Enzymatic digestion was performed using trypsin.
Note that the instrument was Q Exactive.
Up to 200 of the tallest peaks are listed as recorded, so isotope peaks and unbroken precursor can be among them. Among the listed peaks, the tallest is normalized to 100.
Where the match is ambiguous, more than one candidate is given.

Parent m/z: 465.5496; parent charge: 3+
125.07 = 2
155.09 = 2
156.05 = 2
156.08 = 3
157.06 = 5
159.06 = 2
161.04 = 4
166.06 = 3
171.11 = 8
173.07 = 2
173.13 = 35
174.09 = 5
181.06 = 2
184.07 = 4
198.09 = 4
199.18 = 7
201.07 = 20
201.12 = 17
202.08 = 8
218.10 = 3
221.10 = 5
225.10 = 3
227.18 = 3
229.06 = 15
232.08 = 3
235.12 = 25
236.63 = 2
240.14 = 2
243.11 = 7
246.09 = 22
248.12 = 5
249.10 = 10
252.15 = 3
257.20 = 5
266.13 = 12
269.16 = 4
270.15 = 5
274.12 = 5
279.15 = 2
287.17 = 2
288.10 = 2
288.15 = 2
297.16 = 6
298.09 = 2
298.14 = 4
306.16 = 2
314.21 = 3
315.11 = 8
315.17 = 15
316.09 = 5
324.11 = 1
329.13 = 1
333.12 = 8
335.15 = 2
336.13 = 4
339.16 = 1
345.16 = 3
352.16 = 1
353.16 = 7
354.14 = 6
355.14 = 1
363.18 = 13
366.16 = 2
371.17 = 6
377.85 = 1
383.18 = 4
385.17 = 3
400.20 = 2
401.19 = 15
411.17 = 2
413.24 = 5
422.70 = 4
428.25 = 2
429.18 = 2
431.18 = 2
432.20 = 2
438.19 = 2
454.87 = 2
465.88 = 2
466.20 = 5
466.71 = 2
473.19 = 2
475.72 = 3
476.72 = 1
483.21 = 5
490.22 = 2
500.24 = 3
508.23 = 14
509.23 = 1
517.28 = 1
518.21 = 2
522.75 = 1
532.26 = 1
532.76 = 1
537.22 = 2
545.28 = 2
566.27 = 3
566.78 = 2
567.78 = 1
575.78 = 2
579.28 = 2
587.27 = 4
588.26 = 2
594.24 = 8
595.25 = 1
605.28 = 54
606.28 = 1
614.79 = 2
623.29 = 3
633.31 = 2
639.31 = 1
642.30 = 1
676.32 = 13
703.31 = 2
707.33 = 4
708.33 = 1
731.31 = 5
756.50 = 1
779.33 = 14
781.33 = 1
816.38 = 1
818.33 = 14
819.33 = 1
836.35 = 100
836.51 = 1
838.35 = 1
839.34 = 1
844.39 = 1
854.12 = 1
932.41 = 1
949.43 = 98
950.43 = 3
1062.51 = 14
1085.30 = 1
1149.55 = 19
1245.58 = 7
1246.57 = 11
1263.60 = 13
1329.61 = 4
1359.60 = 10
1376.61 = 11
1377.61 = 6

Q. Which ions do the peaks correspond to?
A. 161.04 -> int(GC); 171.11 -> int(LG); 173.13 -> int(SL-CO); 174.09 -> int(NS-CO); 184.07 -> int(NS-H2O); 199.18 -> int(LL-CO); 201.12 -> int(SL); 202.08 -> int(NS); 218.10 -> a2; 225.10 -> y2-H2O; 227.18 -> int(LL); 229.06 -> b2-NH3; 232.08 -> int(GCA); 235.12 -> int(PH); 243.11 -> y2; 246.09 -> b2; 266.13 -> int(HQ); 274.12 -> int(LGC); 297.16 -> int(NSL-H2O); 306.16 -> int(APH); 314.21 -> int(SLL); 315.11 -> b3-H2O; 315.17 -> int(NSL); 329.13 -> int(GCAP); 333.12 -> b3; 345.16 -> int(LGCA); 353.16 -> y3-H2O; 354.14 -> y3-NH3; 355.14 -> y3-NH3 iso1; 363.18 -> int(PHQ); 371.17 -> y3; 428.25 -> int(NSLL); 429.18 -> b4-NH3; 490.22 -> y4-H2O; 500.24 -> int(PHQH); 508.23 -> y4; 509.23 -> y4 iso1; 566.27 -> y11-H2O^2+; 587.27 -> y5-H2O; 605.28 -> y5; 606.28 -> y5 iso1; 623.29 -> y12-H2O^2+; 676.32 -> y6; 779.33 -> y7; 818.33 -> y8-H2O; 819.33 -> y8-H2O iso1; 836.35 -> y8; 932.41 -> y9-NH3; 949.43 -> y9; 950.43 -> y9 iso1; 1062.51 -> y10; 1149.55 -> y11; 1245.58 -> y12-H2O; 1246.57 -> y12-NH3; 1263.60 -> y12

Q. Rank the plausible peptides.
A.
1. MNSLLGCAPHQHS: high, 99%

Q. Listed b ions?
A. b2 and b3.

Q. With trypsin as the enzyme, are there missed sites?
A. None were missed.

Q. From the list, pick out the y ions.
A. y2, y3, y4, y5, y6, y7, y8, y9, y10, y11 and y12.